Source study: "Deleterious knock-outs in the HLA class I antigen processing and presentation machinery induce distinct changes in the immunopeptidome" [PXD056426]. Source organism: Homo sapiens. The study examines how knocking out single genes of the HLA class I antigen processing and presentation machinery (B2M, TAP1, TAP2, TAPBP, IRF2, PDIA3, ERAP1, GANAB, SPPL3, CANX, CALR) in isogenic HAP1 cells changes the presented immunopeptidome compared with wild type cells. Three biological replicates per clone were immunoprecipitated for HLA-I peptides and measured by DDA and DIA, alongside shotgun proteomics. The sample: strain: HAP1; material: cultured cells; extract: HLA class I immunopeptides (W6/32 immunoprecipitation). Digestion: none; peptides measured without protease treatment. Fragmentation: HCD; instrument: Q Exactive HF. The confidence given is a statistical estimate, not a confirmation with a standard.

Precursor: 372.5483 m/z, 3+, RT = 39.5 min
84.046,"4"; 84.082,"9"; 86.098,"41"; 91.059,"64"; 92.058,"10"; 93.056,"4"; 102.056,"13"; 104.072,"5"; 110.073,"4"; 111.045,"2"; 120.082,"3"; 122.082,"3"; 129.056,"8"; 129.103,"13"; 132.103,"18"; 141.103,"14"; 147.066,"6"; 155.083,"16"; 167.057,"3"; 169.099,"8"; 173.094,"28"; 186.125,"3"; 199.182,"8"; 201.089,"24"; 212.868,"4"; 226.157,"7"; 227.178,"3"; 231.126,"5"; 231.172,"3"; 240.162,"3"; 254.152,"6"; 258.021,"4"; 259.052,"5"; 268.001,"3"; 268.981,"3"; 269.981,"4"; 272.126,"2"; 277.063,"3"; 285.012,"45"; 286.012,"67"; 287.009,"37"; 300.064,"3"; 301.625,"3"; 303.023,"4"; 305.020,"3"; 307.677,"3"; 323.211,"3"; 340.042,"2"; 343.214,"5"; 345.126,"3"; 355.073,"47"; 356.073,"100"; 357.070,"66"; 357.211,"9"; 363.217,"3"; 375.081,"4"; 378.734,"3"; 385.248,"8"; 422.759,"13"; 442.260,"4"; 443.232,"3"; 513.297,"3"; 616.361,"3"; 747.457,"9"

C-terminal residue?
L/I, leucine or isoleucine.

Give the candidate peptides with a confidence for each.
AEAPPKHPGVL, probability 99%

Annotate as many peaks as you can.
| m/z | ion |
|---|---|
| 84.046 | immonium E-H2O |
| 84.082 | immonium K-NH3 |
| 86.098 | immonium L/I |
| 102.056 | immonium E |
| 110.073 | immonium H |
| 132.103 | y1 |
| 173.094 | a2 |
| 201.089 | b2 |
| 231.172 | y2 |
| 272.126 | b3 |
| 385.248 | y4 |
| 422.759 | y8 2+ |
| 443.232 | b9 2+ |
| 747.457 | y7 |